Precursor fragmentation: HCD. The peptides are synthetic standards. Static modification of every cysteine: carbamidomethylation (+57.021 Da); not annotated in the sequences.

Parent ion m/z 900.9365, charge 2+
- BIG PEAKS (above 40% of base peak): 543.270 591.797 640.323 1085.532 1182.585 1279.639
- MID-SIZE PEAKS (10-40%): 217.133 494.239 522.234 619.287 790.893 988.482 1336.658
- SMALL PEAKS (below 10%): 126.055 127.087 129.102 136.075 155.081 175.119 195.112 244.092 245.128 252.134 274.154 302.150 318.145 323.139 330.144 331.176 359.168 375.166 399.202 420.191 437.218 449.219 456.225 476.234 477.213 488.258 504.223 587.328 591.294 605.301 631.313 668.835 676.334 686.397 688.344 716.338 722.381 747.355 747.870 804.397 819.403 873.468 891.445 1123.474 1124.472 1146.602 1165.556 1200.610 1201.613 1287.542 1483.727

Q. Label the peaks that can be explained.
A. {"y1 +R": 175.119, "y6": 605.301, "y7 +A": 676.334, "y8 +Q": 804.397, "y10 +PS": 988.482, "y11 +P": 1085.532, "y11++": 543.270, "y12 +P": 1182.585, "y12++": 591.797, "y13 +P": 1279.639, "y13++": 640.323, "y14 +G": 1336.658, "y14++": 668.835, "y15 +F": 1483.727, "y16++ +P": 790.893, "y17++ +G": 819.403, "b3 +YGP": 318.145, "b5 +FG": 522.234, "b6 +P": 619.287, "b7 +P": 716.338, "y12-NH3": 1165.556, "y13-H2O++": 631.313, "b5-H2O": 504.223, "a5": 494.239, "a6": 591.294, "a7": 688.344, "internal GP-CO": 127.087, "internal GP": 155.081, "internal PP": 195.112, "internal PF-CO": 217.133, "internal PF": 245.128, "internal GPP": 252.134, "internal GPF": 302.150, "internal GPFG": 359.168, "internal PFGP": 399.202, "imm. Y": 136.075}

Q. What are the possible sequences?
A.
- YGPFGPPPPSQASSGQAR (confident, 99%)
Probably co-isolated: LGGEGGKGGDVWVVAQNR (2+, m/z 899.96): y4 488.258, y5 587.328, y6 686.397, y11 1200.610